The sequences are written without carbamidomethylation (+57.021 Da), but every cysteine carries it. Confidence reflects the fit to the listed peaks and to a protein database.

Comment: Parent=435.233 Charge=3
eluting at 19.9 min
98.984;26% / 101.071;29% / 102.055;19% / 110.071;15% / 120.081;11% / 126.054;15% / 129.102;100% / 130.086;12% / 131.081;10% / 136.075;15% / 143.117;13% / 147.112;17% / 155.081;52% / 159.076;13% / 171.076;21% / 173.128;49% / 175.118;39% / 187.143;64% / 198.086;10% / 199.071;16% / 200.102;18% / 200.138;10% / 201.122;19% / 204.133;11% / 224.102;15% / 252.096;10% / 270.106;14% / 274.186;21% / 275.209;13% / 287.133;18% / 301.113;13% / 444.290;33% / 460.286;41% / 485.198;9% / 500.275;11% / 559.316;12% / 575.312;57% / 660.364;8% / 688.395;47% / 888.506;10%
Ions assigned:
147.112 → y1 +K
275.209 → y2 +K
460.286 → y5 +GGA
575.312 → y6 +D
688.395 → y7 +I
888.506 → y9 +SI
129.102 → y1-H2O
130.086 → y1-NH3
500.275 → y10-NH3(2+)
199.071 → b2-H2O
270.106 → b3-H2O
485.198 → b5-H2O
102.055 → a1
287.133 → int SAQ
301.113 → int DGGA
101.071 → immonium Q
Top candidate: ESAQSIIDGGAKK
Conf.: near certain, 99%
Elemental formula: C54H94N16O21
Share of listed intensity explained: 46%
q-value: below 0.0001
Source protein: Glyceraldehyde-3-phosphate dehydrogenase (GapC1, Q9M7R4)
Location: 144-156
Protein's organism: Phaeodactylum tricornutum
Precursor neutral mass: 1302.677 Da

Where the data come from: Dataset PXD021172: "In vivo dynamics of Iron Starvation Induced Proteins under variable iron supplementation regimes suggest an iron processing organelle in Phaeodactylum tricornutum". The sample was taken from Phaeodactylum tricornutum. Sample conditions: material: cells. Cleaved with trypsin. Acquisition was done on Q Exactive Plus.